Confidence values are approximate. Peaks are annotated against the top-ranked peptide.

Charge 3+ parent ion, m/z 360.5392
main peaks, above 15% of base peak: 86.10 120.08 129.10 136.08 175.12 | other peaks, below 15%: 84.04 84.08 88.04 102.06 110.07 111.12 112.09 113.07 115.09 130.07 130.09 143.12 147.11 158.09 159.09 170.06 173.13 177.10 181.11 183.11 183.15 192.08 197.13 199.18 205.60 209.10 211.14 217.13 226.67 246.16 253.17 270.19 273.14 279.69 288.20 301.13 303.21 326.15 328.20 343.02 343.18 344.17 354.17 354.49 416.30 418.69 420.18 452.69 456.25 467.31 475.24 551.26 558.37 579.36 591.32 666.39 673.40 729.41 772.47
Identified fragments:
immonium K-NH3: 84.08
immonium L/I: 86.10
immonium R-NH3: 112.09
y1-H2O: 129.10
y1-NH3: 130.09
immonium Y: 136.08
a2: 143.12
y1: 147.11
y2: 303.21
y3: 416.30
y4: 579.36
Best hit: GIGC(cam)LYIRK, 60%
Observed mass: 1078.596 Da

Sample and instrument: Species: Moorella thermoacetica ATCC 39073. Recorded for this sample: strain: ATCC 39073; material: spores; treatment: sporulation at 55 °C; medium: meat liver agar; extract: total spore protein extract. The protease here was trypsin. Spectra from Exactive Plus, fragmentation method HCD.